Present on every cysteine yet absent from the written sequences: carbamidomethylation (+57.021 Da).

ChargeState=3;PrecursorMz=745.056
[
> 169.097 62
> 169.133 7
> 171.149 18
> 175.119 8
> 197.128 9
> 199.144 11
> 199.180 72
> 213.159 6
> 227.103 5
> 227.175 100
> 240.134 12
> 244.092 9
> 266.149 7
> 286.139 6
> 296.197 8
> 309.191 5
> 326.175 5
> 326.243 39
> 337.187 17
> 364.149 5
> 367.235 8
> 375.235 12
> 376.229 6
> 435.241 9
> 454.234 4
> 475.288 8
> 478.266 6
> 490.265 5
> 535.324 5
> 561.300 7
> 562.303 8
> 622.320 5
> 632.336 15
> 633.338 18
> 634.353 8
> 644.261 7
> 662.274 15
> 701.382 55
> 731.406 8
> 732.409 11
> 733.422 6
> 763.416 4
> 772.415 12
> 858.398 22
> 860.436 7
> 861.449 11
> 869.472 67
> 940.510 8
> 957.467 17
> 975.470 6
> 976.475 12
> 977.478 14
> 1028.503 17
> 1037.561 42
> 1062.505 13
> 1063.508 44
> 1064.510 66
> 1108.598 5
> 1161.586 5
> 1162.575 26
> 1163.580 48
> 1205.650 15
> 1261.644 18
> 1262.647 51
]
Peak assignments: y4 (475.288) | y6 (701.382) | y7 (772.415) | y8 (869.472) | y8^2 (435.241) | y9 (940.510) | y10 (1037.561) | y11 (1108.598) | y12 (1205.650) | b7 (662.274) | b9 (858.398) | b10 (957.467) | b11 (1028.503) | b7-18 (644.261) | int(AAP) (240.134) | int(GQ(+0.98)G) (244.092) | int(PAP) (266.149) | int(PVV) (296.197) | int(APAP) (337.187) | int(APVV) (367.235) | int(PVVAPA) (535.324) | int(PAPEVQ) (622.320)
First choice: FGQ(+0.98)GEAAPVVAPAPAPAPEVQTK (confidence 85%)
Chemical formula: C101H157N25O32; Theoretical neutral mass: 2232.1426 Da; Matched intensity: 32%; Backbone bonds with an ion: 11 of 22; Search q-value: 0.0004; From protein: Outer membrane protein A (ompA, P0A911); Observed mass: 2232.146 Da

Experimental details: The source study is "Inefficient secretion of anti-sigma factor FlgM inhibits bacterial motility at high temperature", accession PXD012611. The sample material stems from Escherichia coli. Sample details: run type: fraction series; material: cells; pool: peptides of all growth temperatures (37°C and 42°C); extract: high pH reversed-phase peptide fraction. The protein sample was treated with trypsin for digestion. Mass spectrometer: Q Exactive.